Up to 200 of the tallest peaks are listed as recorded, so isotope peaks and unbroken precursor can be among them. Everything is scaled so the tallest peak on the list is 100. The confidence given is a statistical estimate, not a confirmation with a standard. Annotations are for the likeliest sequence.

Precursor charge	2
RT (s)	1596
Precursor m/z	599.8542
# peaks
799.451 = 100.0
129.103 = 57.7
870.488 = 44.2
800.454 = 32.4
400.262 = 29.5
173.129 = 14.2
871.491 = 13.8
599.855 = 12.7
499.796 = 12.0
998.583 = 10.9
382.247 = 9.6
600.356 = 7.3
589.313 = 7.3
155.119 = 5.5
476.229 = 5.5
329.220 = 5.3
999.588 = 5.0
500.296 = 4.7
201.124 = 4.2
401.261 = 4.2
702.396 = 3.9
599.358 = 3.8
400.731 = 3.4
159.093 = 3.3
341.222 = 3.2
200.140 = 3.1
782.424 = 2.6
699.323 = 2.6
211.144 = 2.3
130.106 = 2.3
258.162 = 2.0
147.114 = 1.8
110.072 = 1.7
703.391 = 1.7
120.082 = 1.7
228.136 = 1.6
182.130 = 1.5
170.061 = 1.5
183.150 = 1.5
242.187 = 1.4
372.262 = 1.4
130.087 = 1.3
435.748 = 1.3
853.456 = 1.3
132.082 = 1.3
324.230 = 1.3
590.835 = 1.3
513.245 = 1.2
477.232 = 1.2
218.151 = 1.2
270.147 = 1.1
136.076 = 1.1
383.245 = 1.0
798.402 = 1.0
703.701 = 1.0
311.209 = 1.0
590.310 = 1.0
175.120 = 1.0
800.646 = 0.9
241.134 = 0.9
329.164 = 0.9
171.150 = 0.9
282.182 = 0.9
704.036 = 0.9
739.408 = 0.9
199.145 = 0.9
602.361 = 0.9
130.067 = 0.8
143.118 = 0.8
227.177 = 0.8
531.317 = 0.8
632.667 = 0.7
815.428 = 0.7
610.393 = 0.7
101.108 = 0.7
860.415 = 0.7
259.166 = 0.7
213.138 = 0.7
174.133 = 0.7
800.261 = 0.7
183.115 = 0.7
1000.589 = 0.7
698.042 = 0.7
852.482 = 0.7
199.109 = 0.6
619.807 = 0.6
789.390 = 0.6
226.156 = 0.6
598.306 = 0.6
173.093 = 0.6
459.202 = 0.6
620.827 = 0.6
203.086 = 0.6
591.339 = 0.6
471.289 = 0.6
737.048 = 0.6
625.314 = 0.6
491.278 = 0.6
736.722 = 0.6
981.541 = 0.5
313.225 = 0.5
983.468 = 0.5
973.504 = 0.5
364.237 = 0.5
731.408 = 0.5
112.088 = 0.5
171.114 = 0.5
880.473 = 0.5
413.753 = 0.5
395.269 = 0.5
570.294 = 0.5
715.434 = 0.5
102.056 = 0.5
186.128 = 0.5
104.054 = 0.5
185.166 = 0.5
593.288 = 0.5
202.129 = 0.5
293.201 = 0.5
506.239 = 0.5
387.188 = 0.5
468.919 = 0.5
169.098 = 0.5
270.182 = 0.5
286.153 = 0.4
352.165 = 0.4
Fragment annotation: y1 (175.120) | y5 (702.396) | y6 (799.451) | y7 (870.488) | y7++ (435.748) | b3 (329.220) | b4 (400.262) | y2-H2O (286.153) | y6-NH3 (782.424) | y7-H2O (852.482) | y7-NH3 (853.456) | b2-NH3 (199.109) | b3-H2O (311.209) | b4-H2O (382.247) | a1 (101.108) | a4 (372.262) | precursor++ (599.855) | int. AP (169.098) | int. SL-CO (173.129) | int. SL-H2O (183.115) | int. SL (201.124) | int. LAP (282.182) | E immonium (102.056) | R-NH3 immonium (112.088) | W immonium (159.093) | int. SL-CO isotope (174.133) | int. SL isotope (202.129) | b4 isotope (401.261) | precursor++ isotope (600.356) | y6 isotope (800.454) | y7 isotope (871.491)
Peptide: KSLAPWLVER
Confidence: 90%
Close rivals: none
PTMs: none
Chemical formula: C56H91N15O14
Theoretical neutral mass: 1197.6870 Da
Explained intensity: 60%
Bonds covered: 4 of 9
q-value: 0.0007
Measured neutral mass: 1197.694 Da
Stretches of unproven order: K1-L3, W6-E9

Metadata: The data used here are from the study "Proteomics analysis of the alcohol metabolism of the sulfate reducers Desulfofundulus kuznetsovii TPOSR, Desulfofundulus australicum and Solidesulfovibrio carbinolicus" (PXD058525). Label-free proteomics of sulfate-reducing bacteria grown on different alcohols as electron donors, with lactate as a non-alcohol control, to identify the alcohol dehydrogenases and aldehyde oxidoreductases used. Desulfofundulus kuznetsovii TPOSR was grown on methanol, ethanol, propanediols, butanol, pentanol and heptanol, with and without cobalt and vitamin B12. Desulfofundulus australicum and Solidesulfovibrio carbinolicus were grown on methanol, ethanol and lactate, in biological triplicates. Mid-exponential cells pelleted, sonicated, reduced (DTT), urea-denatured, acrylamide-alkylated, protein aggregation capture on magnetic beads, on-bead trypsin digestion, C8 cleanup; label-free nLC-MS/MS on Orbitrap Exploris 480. Recorded for this sample: material: cells; genotype: wild type; treatment: electron donor: ethanol; dose: 20 mM; medium: sulfate basal medium with cobalt and vitamin B12; time: mid-exponential phase. Protease for the digest: trypsin. MS2 spectra: HCD, acquired on Orbitrap Exploris 480.